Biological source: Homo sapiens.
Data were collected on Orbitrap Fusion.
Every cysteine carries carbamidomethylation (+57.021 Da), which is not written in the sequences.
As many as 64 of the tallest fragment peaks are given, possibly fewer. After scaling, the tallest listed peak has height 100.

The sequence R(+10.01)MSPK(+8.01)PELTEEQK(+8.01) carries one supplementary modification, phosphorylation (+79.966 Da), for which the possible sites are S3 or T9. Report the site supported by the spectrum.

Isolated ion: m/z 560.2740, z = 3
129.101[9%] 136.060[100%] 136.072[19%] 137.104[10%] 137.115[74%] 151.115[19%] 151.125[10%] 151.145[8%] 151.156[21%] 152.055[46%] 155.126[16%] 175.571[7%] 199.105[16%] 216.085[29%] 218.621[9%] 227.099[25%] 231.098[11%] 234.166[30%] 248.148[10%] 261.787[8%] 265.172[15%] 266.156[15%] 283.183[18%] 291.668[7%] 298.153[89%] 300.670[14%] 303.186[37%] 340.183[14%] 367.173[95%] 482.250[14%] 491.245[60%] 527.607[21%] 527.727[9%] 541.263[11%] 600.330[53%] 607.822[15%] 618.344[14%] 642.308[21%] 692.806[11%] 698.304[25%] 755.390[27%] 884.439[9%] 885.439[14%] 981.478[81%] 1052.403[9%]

Evidence: y(8)²⁺ at 491.245, y(6) at 755.390 and y(8) at 981.478. Fits S3. Does not fit T9. Position of the modification: S3. Written out: R(+10.01)MS(+79.97)PK(+8.01)PELTEEQK(+8.01).

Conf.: 99%
Labelled peaks: 137.115 y(1)-H2O, 155.126 y(1), 199.105 PE-CO internal, 227.099 PE internal, 231.098 TE internal, 234.166 PK(+8.01) internal, 265.172 y(2)-H2O, 266.156 y(2)-NH3, 283.183 y(2), 298.153 b(2), 300.670 b(5)-H3PO4²⁺, 340.183 PEL internal, 367.173 b(3)-H3PO4, 482.250 y(8)-H2O²⁺, 491.245 y(8)²⁺, 527.607 precursor-H3PO4³⁺, 541.263 y(4), 600.330 b(5)-H3PO4, 607.822 y(10)²⁺, 642.308 y(5), 698.304 b(5), 755.390 y(6), 884.439 y(7), 981.478 y(8)